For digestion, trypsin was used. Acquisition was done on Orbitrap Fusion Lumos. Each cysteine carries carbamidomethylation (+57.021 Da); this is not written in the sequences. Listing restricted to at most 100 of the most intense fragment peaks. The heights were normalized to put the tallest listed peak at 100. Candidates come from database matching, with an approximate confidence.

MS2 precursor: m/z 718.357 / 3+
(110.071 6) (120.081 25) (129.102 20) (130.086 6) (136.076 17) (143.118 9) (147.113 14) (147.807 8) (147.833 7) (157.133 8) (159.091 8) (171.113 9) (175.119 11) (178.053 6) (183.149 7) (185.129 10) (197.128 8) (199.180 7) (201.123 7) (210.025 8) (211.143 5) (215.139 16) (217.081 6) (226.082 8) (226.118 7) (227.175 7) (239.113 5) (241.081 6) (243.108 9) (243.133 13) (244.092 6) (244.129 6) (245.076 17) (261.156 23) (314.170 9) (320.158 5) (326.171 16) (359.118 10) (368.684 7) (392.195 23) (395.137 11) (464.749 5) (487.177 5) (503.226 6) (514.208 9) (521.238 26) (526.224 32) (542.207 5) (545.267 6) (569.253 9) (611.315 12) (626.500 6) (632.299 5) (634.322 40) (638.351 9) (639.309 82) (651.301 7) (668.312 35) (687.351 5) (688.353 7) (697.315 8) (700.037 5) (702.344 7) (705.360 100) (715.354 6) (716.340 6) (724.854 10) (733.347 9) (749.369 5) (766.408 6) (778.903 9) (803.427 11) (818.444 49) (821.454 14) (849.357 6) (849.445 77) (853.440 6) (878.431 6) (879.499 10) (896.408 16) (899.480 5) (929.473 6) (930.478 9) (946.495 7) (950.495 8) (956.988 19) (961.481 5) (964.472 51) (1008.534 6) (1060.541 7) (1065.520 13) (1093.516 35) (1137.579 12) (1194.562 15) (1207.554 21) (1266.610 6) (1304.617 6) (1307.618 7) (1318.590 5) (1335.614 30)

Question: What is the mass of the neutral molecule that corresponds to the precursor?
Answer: The value is 2152.049 Da, the product of (m/z − 1.00728) and 3.

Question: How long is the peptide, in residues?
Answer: Length: 18 residues.

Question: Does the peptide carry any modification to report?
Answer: Yes, namely cyclisation to pyroglutamate on the N-terminus.

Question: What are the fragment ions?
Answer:
147.113 y1
261.156 y2
392.195 y3
521.238 y4
634.322 y5
705.360 y6
818.444 y7
946.495 y8
1060.541 y9
1304.617 y11
956.988 y16 2+
241.081 b2
526.224 b4
639.309 b5
320.158 b5 2+
368.684 b6 2+
849.445 b7
964.472 b8
1093.516 b9
1207.554 b10
1335.614 b11
668.312 b11 2+
724.854 b12 2+
129.102 y1-H2O
130.086 y1-NH3
244.129 y2-NH3
503.226 y4-H2O
687.351 y6-H2O
929.473 y8-NH3
464.749 y8-H2O 2+
749.369 y13-NH3 2+
1318.590 b11-NH3
716.340 b12-NH3 2+
611.315 a5
821.454 a7
1065.520 a9
1307.618 a11
157.133 int LA-CO
183.149 int LP-CO
185.129 int LA
211.143 int LP
215.139 int LE-CO
217.081 int DE-CO
226.082 int EN-H2O
243.108 int NQ
243.133 int LE
244.092 int EN
245.076 int DE
314.170 int ALE
326.171 int PID
359.118 int DEN
487.177 int DENQ
569.253 int PIDEN
697.315 int PIDENQ

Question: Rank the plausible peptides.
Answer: (pyro)-QEERLPIDENQLALEMNK
ID confidence: 99%